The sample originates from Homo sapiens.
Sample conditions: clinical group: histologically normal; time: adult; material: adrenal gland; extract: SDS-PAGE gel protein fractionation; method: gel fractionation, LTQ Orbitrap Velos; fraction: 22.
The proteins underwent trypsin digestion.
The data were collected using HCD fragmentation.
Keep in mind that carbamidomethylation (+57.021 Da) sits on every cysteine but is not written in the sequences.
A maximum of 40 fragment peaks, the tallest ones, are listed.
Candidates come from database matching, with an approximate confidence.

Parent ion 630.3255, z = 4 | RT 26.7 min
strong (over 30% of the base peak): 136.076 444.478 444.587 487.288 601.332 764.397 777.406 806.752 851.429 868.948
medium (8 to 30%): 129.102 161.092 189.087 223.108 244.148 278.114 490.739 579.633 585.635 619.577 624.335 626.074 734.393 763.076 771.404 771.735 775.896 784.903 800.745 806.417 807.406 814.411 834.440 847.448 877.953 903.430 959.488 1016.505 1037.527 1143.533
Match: [Carbamyl]-TSETKHDTSLKPISVSYNPATAK, probability 90%
Explained intensity: 57%
Protein match: Carbonic anhydrase 1 (CA1, P00915)
Identified fragments: 487.29 -> y5, 136.08 -> imm Y, 851.43 -> y8, 601.33 -> y6, 764.40 -> y7, 868.95 -> b16-18^2, 877.95 -> b16^2, 129.10 -> y1-18, 161.09 -> internal TS-28, 189.09 -> internal TS, 784.90 -> b14^2, 244.15 -> y5^2, 834.44 -> b15^2, 626.07 -> p-17^4, 1143.53 -> b10, 585.64 -> b16^3, 1016.51 -> b18^2, 624.34 -> y12^2, 775.90 -> b14-18^2, 1037.53 -> y10, 278.11 -> internal YN, 763.08 -> y21^3, 959.49 -> b17^2